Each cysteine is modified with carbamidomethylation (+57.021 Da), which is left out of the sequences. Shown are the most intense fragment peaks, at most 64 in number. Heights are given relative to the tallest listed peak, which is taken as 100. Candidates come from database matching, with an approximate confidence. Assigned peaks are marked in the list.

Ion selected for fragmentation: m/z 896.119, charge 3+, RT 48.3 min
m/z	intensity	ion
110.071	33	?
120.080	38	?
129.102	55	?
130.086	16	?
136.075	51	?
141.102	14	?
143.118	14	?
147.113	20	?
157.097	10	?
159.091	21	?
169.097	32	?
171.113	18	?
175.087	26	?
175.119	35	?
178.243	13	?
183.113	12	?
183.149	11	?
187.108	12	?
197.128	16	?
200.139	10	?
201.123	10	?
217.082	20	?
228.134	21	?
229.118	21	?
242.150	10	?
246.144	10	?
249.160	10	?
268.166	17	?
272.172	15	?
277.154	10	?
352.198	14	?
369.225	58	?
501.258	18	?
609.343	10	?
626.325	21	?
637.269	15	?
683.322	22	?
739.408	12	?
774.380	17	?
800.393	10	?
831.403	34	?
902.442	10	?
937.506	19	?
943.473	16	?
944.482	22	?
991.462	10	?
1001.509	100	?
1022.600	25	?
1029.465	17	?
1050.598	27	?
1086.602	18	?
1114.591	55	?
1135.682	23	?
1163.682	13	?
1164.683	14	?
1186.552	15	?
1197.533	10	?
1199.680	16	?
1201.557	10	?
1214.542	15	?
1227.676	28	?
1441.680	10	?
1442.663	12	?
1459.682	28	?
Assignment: unassigned

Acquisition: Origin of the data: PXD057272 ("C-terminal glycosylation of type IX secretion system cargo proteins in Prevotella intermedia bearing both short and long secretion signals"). The sample derives from Prevotella intermedia ATCC 25611 = DSM 20706. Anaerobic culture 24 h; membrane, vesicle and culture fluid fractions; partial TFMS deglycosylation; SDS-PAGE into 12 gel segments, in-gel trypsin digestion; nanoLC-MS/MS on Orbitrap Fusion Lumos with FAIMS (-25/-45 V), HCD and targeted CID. The proteins underwent trypsin digestion. The instrument in this experiment was Orbitrap Fusion Lumos.